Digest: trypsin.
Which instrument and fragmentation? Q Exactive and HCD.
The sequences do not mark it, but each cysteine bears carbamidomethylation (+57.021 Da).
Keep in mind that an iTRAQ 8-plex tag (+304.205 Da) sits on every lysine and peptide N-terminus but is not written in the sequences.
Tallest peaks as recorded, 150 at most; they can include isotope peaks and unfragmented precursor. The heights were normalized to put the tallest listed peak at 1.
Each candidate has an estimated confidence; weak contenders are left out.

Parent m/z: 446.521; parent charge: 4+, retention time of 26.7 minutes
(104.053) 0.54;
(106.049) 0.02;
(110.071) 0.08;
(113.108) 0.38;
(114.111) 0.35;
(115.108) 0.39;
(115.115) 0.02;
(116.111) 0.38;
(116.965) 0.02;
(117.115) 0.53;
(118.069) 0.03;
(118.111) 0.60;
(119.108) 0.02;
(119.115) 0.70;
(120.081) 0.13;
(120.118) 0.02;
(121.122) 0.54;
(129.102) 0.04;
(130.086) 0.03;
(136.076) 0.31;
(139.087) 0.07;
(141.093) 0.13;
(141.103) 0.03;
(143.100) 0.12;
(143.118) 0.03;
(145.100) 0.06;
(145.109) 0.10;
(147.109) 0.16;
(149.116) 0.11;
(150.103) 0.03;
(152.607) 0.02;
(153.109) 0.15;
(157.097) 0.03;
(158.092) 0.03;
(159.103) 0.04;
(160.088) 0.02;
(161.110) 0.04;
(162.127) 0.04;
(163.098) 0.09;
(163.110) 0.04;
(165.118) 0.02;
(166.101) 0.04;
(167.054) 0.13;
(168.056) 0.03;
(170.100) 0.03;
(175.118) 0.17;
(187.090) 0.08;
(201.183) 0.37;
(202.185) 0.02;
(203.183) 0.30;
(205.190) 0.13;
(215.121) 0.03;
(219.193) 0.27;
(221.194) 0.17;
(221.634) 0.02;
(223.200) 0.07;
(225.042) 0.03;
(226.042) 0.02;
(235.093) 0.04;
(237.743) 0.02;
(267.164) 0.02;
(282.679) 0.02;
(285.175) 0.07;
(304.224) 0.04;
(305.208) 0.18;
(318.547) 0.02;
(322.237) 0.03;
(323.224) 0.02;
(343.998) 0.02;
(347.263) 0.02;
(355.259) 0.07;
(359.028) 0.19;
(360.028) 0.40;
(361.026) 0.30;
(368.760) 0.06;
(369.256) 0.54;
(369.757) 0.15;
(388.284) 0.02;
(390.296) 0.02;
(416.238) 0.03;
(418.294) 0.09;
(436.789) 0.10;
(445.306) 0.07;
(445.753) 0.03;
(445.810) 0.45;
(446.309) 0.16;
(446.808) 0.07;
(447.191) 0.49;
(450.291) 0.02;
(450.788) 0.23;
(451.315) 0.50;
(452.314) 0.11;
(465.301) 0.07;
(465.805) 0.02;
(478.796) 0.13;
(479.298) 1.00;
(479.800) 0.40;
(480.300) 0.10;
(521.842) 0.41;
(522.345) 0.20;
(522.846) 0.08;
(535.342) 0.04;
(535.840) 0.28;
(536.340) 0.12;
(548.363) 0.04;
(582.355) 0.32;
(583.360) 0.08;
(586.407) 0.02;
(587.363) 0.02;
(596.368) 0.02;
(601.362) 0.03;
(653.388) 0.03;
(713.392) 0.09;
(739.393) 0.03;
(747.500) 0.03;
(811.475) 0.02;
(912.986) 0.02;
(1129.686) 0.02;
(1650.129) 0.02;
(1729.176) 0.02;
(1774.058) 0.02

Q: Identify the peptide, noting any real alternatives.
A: KYGIMMK (prob. 98%)

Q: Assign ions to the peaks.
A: 479.298 -> b3(2+) | 119.115 -> reporter | 118.111 -> reporter | 121.122 -> reporter | 369.256 -> b1(2+) | 104.053 -> M immonium | 117.115 -> reporter | 451.315 -> y1 | 479.800 -> b3(2+)+i | 115.108 -> reporter | 113.108 -> reporter | 116.111 -> reporter | 114.111 -> reporter | 582.355 -> y2 | 136.076 -> Y immonium | 535.840 -> b4(2+) | 450.788 -> b2(2+) | 305.208 -> cleaved tag | 369.757 -> b1(2+)+i | 536.340 -> b4(2+)+i | 480.300 -> b3(2+)+2i | 713.392 -> y3 | 583.360 -> y2+i | 601.362 -> b5(2+) | 120.118 -> reporter | 119.108 -> reporter | 115.115 -> reporter

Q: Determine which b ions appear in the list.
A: b1, b2, b3, b4 and b5.

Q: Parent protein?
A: Ubiquitin-like domain-containing protein (PCOR1329_LOCUS24594, A0ABN9RXI6, Prorocentrum cordatum), residues 169 to 175 (other genes whose proteins hold it: 1).